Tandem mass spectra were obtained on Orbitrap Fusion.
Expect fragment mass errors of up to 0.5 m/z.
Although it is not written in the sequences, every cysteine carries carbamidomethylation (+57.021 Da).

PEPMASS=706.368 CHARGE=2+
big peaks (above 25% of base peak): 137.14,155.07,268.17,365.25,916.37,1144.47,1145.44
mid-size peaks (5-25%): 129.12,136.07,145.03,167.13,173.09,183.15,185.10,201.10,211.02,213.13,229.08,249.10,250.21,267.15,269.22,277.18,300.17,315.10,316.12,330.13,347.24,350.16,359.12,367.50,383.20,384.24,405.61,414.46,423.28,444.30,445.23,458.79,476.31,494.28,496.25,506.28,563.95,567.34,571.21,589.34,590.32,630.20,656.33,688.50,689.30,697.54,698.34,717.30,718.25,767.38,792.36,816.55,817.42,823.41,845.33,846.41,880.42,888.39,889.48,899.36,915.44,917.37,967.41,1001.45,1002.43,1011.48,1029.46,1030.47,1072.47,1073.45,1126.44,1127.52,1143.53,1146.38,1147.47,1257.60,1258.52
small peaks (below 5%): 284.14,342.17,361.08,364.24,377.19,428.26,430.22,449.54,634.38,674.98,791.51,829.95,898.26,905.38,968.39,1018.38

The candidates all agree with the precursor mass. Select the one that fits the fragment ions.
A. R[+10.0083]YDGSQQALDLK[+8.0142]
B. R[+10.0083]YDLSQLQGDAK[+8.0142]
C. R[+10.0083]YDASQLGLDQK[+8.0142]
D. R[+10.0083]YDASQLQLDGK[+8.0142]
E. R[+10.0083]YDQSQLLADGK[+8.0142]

A, that is, R[+10.0083]YDGSQQALDLK[+8.0142]. Count the b and y ions that match: 19 for A, 7 for B, 6 for C, 6 for D and 6 for E.

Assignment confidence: 99%
Peak identities:
ion	m/z
y1	155.07
y2	268.17
y3	383.20
y4	496.25
y5	567.34
y7	823.41
y9	967.41
b2	330.13
b3	445.23
b5	589.34
b6	717.30
b6++	359.12
b7	845.33
b7++	423.28
b8	916.37
b8++	458.79
b9	1029.46
b10	1144.47
b11	1257.60
y1-H2O	137.14
y2-H2O	250.21
y3-H2O	365.25
b3-NH3	428.26
b5-H2O	571.21
b8-NH3	899.36
b9-H2O	1011.48
b10-H2O	1126.44
b10-NH3	1127.52
a8	888.39
a9	1001.45
parent-H2O++	697.54
Imm-Y	136.07
b6 M+1	718.25
b7 M+1	846.41
b8 M+1	917.37
y9 M+1	968.39
b9 M+1	1030.47
b10 M+1	1145.44
b11 M+1	1258.52